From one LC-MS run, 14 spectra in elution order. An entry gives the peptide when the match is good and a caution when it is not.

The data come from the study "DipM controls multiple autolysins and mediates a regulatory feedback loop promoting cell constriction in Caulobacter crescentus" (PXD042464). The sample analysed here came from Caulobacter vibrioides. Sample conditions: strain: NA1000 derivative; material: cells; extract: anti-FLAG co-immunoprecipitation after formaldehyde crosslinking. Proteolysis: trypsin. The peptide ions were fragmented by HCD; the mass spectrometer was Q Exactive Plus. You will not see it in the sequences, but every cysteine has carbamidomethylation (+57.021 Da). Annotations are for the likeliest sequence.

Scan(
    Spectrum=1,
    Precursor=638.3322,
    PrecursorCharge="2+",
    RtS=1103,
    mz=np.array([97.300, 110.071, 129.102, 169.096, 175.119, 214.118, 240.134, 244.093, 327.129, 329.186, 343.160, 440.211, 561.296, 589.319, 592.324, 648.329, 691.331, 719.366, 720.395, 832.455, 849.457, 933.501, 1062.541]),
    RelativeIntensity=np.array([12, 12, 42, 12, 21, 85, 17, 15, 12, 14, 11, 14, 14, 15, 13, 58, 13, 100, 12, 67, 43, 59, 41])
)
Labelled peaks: 175.119 = y1+ +R, 561.296 = y5+, 648.329 = y6+ +S, 719.366 = y7+ +A, 832.455 = y8+ +L, 933.501 = y9+ +T, 1062.541 = y10+ +E, 214.118 = b2+ +VN, 343.160 = b3+ +E, 244.093 = internal-NE
Rank 1: VNETLASGETVR
Confidence in the match: 99%
Other possibilities: n/a
Mass error: +2.5 ppm | Bonds covered: 7 of 11 | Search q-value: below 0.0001 | Order not shown by the fragments: V1-N2, G8-V11

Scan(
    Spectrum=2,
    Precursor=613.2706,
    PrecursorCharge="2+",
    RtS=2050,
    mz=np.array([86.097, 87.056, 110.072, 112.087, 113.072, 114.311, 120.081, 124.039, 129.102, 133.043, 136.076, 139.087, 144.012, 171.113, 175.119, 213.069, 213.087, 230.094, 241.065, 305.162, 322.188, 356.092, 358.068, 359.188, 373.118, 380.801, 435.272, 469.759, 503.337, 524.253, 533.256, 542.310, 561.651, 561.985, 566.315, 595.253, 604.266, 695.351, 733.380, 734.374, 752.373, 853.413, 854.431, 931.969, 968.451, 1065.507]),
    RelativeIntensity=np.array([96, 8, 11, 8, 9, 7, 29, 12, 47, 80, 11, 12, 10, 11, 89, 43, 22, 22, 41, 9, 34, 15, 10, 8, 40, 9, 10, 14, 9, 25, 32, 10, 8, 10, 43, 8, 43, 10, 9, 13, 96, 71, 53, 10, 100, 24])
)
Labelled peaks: 175.119 = y1+ +R, 322.188 = y2+ +F, 435.272 = y3+ +I, 566.315 = y4+ +M, 695.351 = y5+ +E, 752.373 = y6+ +G, 968.451 = y8+ +DT, 1065.507 = y9+ +P, 533.256 = y9++, 373.118 = b3+ +CPD, 305.162 = y2-NH3+, 734.374 = y6-H2O+, 524.253 = y9-H2O++, 133.043 = a1+, 230.094 = a2+, 604.266 = parent-H2O++, 213.087 = internal-PD, 86.097 = imm L/I, 112.087 = imm R-NH3, 120.081 = imm F
Rank 1: CPDTGEMIFR
Confidence in the match: 99%
Other possibilities: n/a
Mass error: -0.1 ppm | Bonds covered: 9 of 9 | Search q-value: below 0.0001 | Order not shown by the fragments: none

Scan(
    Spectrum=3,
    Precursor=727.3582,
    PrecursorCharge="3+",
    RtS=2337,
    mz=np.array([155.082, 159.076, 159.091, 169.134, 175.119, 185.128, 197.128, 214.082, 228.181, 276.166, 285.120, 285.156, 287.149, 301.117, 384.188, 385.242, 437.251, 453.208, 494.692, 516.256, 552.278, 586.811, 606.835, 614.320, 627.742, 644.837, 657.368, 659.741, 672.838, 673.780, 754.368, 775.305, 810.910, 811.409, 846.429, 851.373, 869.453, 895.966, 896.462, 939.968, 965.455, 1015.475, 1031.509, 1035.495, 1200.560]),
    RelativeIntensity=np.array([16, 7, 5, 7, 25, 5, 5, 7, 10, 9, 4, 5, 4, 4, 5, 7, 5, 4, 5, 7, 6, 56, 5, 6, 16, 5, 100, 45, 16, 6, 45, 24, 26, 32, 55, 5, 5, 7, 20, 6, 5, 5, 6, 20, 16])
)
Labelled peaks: 175.119 = y1+ +R, 657.368 = y7+, 869.453 = y9+ +PD, 586.811 = y11++ +FR, 672.838 = y13++ +GD, 754.368 = y14++ +Y, 810.910 = y15++ +I, 846.429 = y16++ +A, 895.966 = y17++ +V, 159.076 = b2+ +AS, 285.120 = b4-H2O+, 155.082 = internal-PG, 185.128 = internal-AI, 516.256 = internal-DFRP, 811.409 = y15++ 13C
Rank 1: ASSGSVAIYGDFRPDPGAVASR
Confidence in the match: 90%
Other possibilities: n/a
Mass error: -6.0 ppm | Bonds covered: 10 of 21 | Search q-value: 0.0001 | Order not shown by the fragments: A1-S2, S3-S5, G10-D11, F12-R13, P14-D15, P16-S21

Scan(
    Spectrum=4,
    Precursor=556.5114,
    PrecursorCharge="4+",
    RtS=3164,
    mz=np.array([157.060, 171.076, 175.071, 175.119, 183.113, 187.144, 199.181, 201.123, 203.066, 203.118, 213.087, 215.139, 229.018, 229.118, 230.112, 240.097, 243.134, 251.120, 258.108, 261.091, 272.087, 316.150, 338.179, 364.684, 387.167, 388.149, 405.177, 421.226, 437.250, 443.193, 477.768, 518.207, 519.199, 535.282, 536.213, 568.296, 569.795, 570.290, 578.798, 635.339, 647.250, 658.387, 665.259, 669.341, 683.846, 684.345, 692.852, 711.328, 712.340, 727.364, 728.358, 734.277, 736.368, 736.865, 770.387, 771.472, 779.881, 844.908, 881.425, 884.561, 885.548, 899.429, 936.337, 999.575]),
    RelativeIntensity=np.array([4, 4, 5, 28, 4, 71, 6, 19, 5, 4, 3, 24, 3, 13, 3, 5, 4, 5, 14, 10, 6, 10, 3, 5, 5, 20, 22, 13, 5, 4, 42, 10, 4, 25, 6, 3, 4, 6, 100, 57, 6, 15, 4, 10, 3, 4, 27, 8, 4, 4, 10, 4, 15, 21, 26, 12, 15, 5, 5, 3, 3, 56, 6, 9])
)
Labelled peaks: 175.119 = y1+ +R, 728.358 = y5+, 364.684 = y5++, 421.226 = y6++ +I, 477.768 = y7++ +I, 535.282 = y8++ +D, 578.798 = y9++ +S, 635.339 = y10++ +L, 692.852 = y11++ +D, 736.368 = y12++ +S, 779.881 = y13++ +S, 258.108 = b2+ +QE, 405.177 = b3+ +F, 536.213 = b4+ +M, 665.259 = b5+ +E, 711.328 = y5-NH3+, 569.795 = y9-H2O++, 570.290 = y9-NH3++, 683.846 = y11-H2O++, 684.345 = y11-NH3++, 727.364 = y12-H2O++, 240.097 = b2-H2O+, 387.167 = b3-H2O+, 388.149 = b3-NH3+, 518.207 = b4-H2O+, 647.250 = b5-H2O+, 734.277 = b6-H2O+, 936.337 = b8-H2O+, 230.112 = a2+, 157.060 = internal-SS-H2O, 175.071 = internal-SS, 183.113 = internal-LS-H2O, 201.123 = internal-LS, 203.066 = internal-SD, 229.118 = internal-DL, 261.091 = internal-ME, 316.150 = internal-SDL, 736.865 = y12++ 13C
Rank 1: QEFMESSDLSDIIHEMRR
Confidence in the match: 99%
Other possibilities: n/a
Mass error: +3.1 ppm | Bonds covered: 13 of 17 | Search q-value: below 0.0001 | Order not shown by the fragments: Q1-E2, H14-R17
Probable second peptide in the scan: TLETTMVYR [z=2] - 215.139 = b2+, 338.179 = y2+, 437.250 = y3+, 669.341 = y5+, 770.387 = y6+, 899.429 = y7+

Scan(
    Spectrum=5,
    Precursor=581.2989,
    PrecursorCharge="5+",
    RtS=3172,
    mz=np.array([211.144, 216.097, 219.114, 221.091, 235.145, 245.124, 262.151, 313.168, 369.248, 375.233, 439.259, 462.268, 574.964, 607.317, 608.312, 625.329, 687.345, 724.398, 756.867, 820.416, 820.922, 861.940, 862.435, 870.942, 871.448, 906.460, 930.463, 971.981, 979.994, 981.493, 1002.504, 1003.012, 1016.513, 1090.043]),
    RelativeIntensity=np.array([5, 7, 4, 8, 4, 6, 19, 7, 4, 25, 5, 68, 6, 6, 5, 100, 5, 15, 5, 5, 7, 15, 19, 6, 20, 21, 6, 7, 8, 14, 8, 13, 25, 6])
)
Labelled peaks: 262.151 = y2+ +SR, 375.233 = y3+ +I, 462.268 = y4+ +S, 625.329 = y5+ +Y, 313.168 = y5++, 724.398 = y6+ +V, 608.312 = y17+++, 862.435 = y23+++, 221.091 = b2+ +GY, 930.463 = b17++, 1016.513 = b19++ +TA, 1090.043 = b20++ +F, 245.124 = y2-NH3+, 607.317 = y5-H2O+, 971.981 = b18-H2O++, 211.144 = internal-PL, 219.114 = internal-AF
Rank 1: GYPLLDHHFTPRPGAAETAFVYSISR
Confidence in the match: 90%
Other possibilities: n/a
Mass error: +0.7 ppm | Bonds covered: 10 of 25 | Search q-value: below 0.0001 | Order not shown by the fragments: G1-Y2, L4-F9, T10-E17, T18-A19, S25-R26

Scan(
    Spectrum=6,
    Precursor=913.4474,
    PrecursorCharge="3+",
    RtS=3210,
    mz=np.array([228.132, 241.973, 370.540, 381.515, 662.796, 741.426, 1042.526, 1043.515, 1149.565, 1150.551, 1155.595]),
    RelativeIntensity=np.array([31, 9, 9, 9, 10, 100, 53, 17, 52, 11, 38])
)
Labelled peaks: 741.426 = y7+, 1042.526 = y10+ +GED, 1155.595 = y11+ +L, 662.796 = b13-H2O++
Rank 1: DGNSKEAATYFGTAAVLGEDPGVIAER
Confidence in the match: 60%
Other possibilities: n/a

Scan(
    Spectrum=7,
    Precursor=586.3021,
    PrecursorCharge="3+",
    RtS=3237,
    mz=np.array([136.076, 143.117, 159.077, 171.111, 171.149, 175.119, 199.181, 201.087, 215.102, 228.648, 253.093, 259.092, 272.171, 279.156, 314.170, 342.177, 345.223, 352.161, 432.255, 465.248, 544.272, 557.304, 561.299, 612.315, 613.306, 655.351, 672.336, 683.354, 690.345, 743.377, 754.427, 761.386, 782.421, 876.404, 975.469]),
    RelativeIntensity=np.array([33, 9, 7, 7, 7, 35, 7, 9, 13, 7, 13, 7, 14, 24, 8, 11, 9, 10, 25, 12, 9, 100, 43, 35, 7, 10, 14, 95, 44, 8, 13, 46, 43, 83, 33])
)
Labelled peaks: 175.119 = y1+ +R, 345.223 = y3+ +GL, 432.255 = y4+ +S, 561.299 = y5+ +E, 690.345 = y6+ +E, 761.386 = y7+ +A, 876.404 = y8+ +D, 975.469 = y9+ +V, 253.093 = b2+ +HD, 352.161 = b3+ +V, 465.248 = b4+ +L, 612.315 = b5+ +F, 683.354 = b6+ +A, 342.177 = b6++, 782.421 = b7+ +V, 544.272 = y5-NH3+, 672.336 = y6-H2O+, 743.377 = y7-H2O+, 754.427 = a7+, 143.117 = internal-AV-CO, 171.111 = internal-AV, 201.087 = internal-AE, 215.102 = internal-DV, 259.092 = internal-EE, 314.170 = internal-VVD
Rank 1: HDVLFAVVDAEESGLR
Confidence in the match: 99%
Other possibilities: n/a
Mass error: +3.0 ppm | Bonds covered: 13 of 15 | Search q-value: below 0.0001 | Order not shown by the fragments: H1-D2, G14-L15

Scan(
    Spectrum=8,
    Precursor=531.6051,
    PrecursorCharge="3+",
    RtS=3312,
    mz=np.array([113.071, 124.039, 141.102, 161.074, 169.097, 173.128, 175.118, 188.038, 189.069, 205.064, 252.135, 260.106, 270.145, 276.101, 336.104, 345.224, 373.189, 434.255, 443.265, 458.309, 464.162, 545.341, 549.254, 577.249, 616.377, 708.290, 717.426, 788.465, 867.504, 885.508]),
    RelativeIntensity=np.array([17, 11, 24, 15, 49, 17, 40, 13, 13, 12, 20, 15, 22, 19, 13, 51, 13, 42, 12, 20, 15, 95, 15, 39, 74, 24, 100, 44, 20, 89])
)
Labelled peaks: 175.118 = y1+ +R, 345.224 = y3+ +VA, 458.309 = y4+ +L, 545.341 = y5+ +S, 616.377 = y6+ +A, 717.426 = y7+ +T, 788.465 = y8+ +A, 885.508 = y9+ +P, 443.265 = y9++, 205.064 = b2+ +GM[+15.9949], 336.104 = b3+ +M, 464.162 = b4+ +Q, 577.249 = b5+ +L, 708.290 = b6+ +M, 867.504 = y9-H2O+, 434.255 = y9-H2O++, 549.254 = a5+, 141.102 = internal-PA-CO, 169.097 = internal-PA, 252.135 = internal-PAT-H2O, 260.106 = internal-MQ, 270.145 = internal-PAT, 373.189 = internal-MQL
Rank 1: GM[+15.9949]MQLMPATASLVAR
Confidence in the match: 75%
Other possibilities: GMM[+15.9949]QLMPATASLVAR (prob. 20%)
The fragments leave the site open.

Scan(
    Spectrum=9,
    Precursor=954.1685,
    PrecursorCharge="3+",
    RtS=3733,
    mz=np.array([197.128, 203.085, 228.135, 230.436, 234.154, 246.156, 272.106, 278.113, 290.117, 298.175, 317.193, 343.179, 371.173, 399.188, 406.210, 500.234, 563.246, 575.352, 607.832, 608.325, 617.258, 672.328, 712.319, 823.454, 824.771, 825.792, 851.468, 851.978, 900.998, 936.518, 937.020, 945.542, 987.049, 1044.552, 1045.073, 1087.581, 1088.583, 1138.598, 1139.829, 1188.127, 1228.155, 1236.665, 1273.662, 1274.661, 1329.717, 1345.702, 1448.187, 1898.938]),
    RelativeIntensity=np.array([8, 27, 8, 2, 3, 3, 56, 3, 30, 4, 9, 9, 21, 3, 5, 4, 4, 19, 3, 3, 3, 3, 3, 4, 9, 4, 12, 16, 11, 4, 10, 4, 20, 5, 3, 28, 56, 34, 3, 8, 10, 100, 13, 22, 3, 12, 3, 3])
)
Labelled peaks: 575.352 = y5+, 945.542 = y8+ +RVD, 607.832 = y11++ +PGD, 851.468 = y16++, 900.998 = y17++ +V, 936.518 = y18++ +A, 987.049 = y19++ +T, 1044.552 = y20++ +D, 1138.598 = y22++ +TS, 1188.127 = y23++ +V, 1236.665 = y24++ +P, 1329.717 = y26++ +SV, 203.085 = b2+ +AM, 290.117 = b3+ +S, 1228.155 = y24-NH3++, 272.106 = b3-H2O+, 371.173 = b4-H2O+, 197.128 = internal-VP, 228.135 = internal-AVG, 298.175 = internal-PVT, 500.234 = internal-PVTSD, 937.020 = y18++ 13C
Rank 1: AMSVPVTSDTAVGGFILPGDRVDVLSTR
Confidence in the match: 90%
Other possibilities: n/a
Mass error: +1.3 ppm | Bonds covered: 13 of 27 | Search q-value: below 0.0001 | Order not shown by the fragments: A1-M2, T7-S8, G13-L17, P18-D20, R21-D23, V24-R28

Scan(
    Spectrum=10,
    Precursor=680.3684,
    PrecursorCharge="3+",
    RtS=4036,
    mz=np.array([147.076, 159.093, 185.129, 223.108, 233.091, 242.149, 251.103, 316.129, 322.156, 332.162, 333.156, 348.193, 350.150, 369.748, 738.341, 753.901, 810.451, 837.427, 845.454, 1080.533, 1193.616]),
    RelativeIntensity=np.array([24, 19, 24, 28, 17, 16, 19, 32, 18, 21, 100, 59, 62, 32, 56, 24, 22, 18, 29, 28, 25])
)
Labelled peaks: 738.341 = y6+, 837.427 = y7+ +V, 1080.533 = y9+ +DK, 1193.616 = y10+ +L, 845.454 = y15++, 251.103 = b2+ +YS, 233.091 = b2-H2O+, 332.162 = b3-H2O+, 223.108 = a2+
Rank 1: YSVAILQALDKVTTETMR
Confidence in the match: 90%
Other possibilities: n/a
Mass error: +3.2 ppm | Bonds covered: 6 of 17 | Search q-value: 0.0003 | Order not shown by the fragments: Y1-S2, A4-A8, D10-K11, T13-R18

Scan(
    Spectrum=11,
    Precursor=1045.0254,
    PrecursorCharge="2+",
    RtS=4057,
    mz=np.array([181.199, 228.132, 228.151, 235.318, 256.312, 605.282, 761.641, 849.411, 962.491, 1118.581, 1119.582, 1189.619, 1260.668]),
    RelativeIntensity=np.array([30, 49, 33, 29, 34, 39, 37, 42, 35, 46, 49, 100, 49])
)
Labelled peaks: 605.282 = y6+, 849.411 = y8+ +MI, 962.491 = y9+ +L, 1118.581 = y11+ +GV, 1189.619 = y12+ +A, 1260.668 = y13+ +A, 228.132 = b2+ +NL, 1119.582 = y11+ 13C
Rank 1: NLNSWDVAAGVLMIQESGGK
Confidence in the match: 90%
Other possibilities: n/a
Mass error: +2.5 ppm | Bonds covered: 7 of 19 | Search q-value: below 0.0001 | Order not shown by the fragments: N1-L2, N3-V7, G10-V11, M13-I14, Q15-K20

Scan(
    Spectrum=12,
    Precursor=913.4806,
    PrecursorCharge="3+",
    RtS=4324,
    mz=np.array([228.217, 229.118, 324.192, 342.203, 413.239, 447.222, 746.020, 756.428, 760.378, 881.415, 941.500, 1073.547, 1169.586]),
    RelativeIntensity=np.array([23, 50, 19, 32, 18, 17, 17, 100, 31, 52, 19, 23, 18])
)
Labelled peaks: 756.428 = y7+, 941.500 = y9+ +NA, 229.118 = b2+ +EV, 342.203 = b3+ +I, 413.239 = b4+ +A, 324.192 = b3-H2O+
Rank 1: EVIAFPLNQQGQDLLMNAPANVLDK
Confidence in the match: 60%
Other possibilities: n/a

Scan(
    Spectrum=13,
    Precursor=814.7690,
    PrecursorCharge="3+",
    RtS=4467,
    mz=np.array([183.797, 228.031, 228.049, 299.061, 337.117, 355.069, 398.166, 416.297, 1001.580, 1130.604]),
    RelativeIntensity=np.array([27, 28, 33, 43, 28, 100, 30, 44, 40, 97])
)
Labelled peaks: 416.297 = y3+ +LRK, 1001.580 = y8+, 1130.604 = y9+ +E, 398.166 = b4+
Rank 1: [-17.0265]-QTQGLKDQLGFIEDELIDLRK
Confidence in the match: 60%
Other possibilities: n/a

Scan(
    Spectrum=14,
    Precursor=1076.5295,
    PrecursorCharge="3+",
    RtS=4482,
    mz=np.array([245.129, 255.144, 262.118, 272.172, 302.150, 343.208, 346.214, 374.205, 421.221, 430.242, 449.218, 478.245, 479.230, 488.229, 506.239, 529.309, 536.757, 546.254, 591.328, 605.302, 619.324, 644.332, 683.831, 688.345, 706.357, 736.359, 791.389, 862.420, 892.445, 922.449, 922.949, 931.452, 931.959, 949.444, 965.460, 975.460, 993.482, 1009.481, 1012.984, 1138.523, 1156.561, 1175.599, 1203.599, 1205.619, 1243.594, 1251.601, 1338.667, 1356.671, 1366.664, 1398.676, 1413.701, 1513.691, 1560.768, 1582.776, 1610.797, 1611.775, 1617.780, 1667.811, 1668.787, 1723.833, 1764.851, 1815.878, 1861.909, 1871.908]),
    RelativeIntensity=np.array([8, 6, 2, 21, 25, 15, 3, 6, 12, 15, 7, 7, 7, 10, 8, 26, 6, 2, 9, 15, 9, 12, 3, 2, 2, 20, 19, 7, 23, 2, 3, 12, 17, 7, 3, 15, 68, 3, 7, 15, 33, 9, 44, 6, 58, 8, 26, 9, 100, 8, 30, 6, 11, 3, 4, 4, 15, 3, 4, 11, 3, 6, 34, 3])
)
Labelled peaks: 272.172 = y2+ +PR, 343.208 = y3+ +A, 430.242 = y4+ +S, 529.309 = y5+ +V, 644.332 = y6+ +D, 791.389 = y7+ +F, 892.445 = y8+ +T, 1156.561 = y10+ +YT, 1243.594 = y11+ +S, 1356.671 = y12+ +L, 1413.701 = y13+ +G, 1560.768 = y14+ +F, 1617.780 = y15+ +G, 1764.851 = y16+ +F, 1861.909 = y17+ +P, 931.452 = y17++, 1012.984 = y18++ +Y, 605.302 = b5+, 993.482 = b9+, 1203.599 = b11+ +PL, 1366.664 = b12+ +Y, 683.831 = b12++, 1610.797 = b14+ +PF, 1667.811 = b15+ +G, 1871.908 = b17+ +FG, 255.144 = y2-NH3+, 1338.667 = y12-H2O+, 922.449 = y17-H2O++, 922.949 = y17-NH3++, 975.460 = b9-H2O+, 488.229 = b9-H2O++, 536.757 = b10-H2O++, 1175.599 = a11+, 245.129 = internal-PF, 262.118 = internal-GFG, 302.150 = internal-PFG, 374.205 = internal-PLY, 449.218 = internal-PFGF, 506.239 = internal-PFGFG, 619.324 = internal-PFGFGL, 931.959 = y17++ 13C
Rank 1: RGYLDGETTPLYPFGFGLSYTTFDVSAPR
Confidence in the match: 99%
Other possibilities: n/a
Mass error: +1.7 ppm | Bonds covered: 18 of 28 | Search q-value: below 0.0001 | Order not shown by the fragments: R1-D5, G6-T9, P10-L11, Y20-T21, P28-R29